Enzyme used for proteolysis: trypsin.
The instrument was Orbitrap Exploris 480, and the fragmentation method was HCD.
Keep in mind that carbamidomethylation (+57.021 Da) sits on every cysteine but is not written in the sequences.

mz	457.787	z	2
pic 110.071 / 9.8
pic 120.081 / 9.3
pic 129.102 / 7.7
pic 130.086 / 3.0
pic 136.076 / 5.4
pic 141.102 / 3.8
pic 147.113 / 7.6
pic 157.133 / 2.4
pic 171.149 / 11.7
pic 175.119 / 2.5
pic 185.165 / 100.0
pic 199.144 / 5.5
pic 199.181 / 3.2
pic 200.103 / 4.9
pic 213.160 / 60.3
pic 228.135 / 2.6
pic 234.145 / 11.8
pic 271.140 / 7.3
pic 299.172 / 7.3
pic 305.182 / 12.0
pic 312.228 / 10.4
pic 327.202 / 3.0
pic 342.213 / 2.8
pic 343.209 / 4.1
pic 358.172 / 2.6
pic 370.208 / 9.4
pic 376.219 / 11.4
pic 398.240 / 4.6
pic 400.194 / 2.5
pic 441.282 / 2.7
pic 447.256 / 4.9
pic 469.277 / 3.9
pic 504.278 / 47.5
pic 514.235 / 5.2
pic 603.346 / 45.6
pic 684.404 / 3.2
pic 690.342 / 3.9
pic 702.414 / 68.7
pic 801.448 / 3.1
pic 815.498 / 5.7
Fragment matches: 147.113 y1 +K, 234.145 y2 +S, 305.182 y3 +A, 376.219 y4 +A, 447.256 y5 +A, 504.278 y6 +G, 603.346 y7 +V, 702.414 y8 +V, 815.498 y9 +I, 213.160 b2 +VI, 312.228 b3 +V, 129.102 y1-H2O, 130.086 y1-NH3, 684.404 y8-H2O, 185.165 a2, 171.149 internal VV-CO, 199.144 internal VV, 200.103 internal GAA, 228.135 internal VGA, 271.140 internal GAAA, 299.172 internal VGAA, 327.202 internal VVGA
Ranked matches:
1. VIVVGAAASK, probability 99%
Modified residues: none; Formula: C41H75N11O12; Intensity explained: 84%; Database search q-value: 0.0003; Measured neutral mass: 913.559 Da